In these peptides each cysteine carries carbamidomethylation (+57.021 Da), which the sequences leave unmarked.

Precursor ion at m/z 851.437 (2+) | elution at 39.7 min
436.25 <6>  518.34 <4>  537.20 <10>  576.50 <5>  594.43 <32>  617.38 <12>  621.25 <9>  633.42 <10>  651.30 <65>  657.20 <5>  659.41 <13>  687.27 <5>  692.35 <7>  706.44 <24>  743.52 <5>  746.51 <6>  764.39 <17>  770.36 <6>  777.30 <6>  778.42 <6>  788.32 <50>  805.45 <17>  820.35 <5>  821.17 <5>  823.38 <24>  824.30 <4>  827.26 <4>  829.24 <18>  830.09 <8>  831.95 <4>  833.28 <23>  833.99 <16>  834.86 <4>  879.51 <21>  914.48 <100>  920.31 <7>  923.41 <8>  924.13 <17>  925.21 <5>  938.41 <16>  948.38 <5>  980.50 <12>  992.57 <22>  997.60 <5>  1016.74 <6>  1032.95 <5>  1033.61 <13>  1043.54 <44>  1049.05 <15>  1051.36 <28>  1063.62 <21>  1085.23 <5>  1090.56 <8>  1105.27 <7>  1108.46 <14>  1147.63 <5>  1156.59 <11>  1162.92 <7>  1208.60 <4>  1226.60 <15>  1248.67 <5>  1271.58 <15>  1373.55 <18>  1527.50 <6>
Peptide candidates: {"ATGVFYALDLGGTNFR": 0.99}
Modifications: none; Theoretical neutral mass: 1700.8522 Da; Matched intensity: 45%; Neutral mass: 1700.859 Da; Residues whose order the peaks leave open: A1-V4, N14-R16
Fragment ions:
436.25 <6>(y3)  518.34 <4>(none)  537.20 <10>(y4)  576.50 <5>(none)  594.43 <32>(y5)  617.38 <12>(none)  621.25 <9>(b6-H2O)  633.42 <10>(y6-H2O)  651.30 <65>(y6)  657.20 <5>(none)  659.41 <13>(none)  687.27 <5>(y12++)  692.35 <7>(b7-H2O)  706.44 <24>(none)  743.52 <5>(none)  746.51 <6>(y7-H2O)  764.39 <17>(y7)  770.36 <6>(none)  777.30 <6>(none)  778.42 <6>(none)  788.32 <50>(none)  805.45 <17>(b8-H2O)  820.35 <5>(none)  821.17 <5>(none)  823.38 <24>(b8)  824.30 <4>(b8 isotope)  827.26 <4>(none)  829.24 <18>(none)  830.09 <8>(none)  831.95 <4>(none)  833.28 <23>(none)  833.99 <16>(none)  834.86 <4>(none)  879.51 <21>(y8)  914.48 <100>(none)  920.31 <7>(b9-H2O)  923.41 <8>(none)  924.13 <17>(none)  925.21 <5>(none)  938.41 <16>(b9)  948.38 <5>(none)  980.50 <12>(none)  992.57 <22>(y9)  997.60 <5>(none)  1016.74 <6>(none)  1032.95 <5>(none)  1033.61 <13>(b10-H2O)  1043.54 <44>(none)  1049.05 <15>(none)  1051.36 <28>(b10)  1063.62 <21>(y10)  1085.23 <5>(none)  1090.56 <8>(b11-H2O)  1105.27 <7>(none)  1108.46 <14>(b11)  1147.63 <5>(b12-H2O)  1156.59 <11>(none)  1162.92 <7>(none)  1208.60 <4>(y11-H2O)  1226.60 <15>(y11)  1248.67 <5>(b13-H2O)  1271.58 <15>(none)  1373.55 <18>(y12)  1527.50 <6>(none)

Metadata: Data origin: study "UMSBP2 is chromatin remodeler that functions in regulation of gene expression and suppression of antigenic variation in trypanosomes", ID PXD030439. Sample origin: Trypanosoma brucei. Experimental condition: material: cell lysate; treatment: affinity pull-down with TbUMSBP2 bait; extract: high-salt eluate, SDS-PAGE gel band, tryptic digest. Proteins were digested with trypsin. The instrument in this experiment was LTQ Orbitrap; ions were fragmented by CID. Fragments were measured at unit resolution, so match them within 0.5 m/z.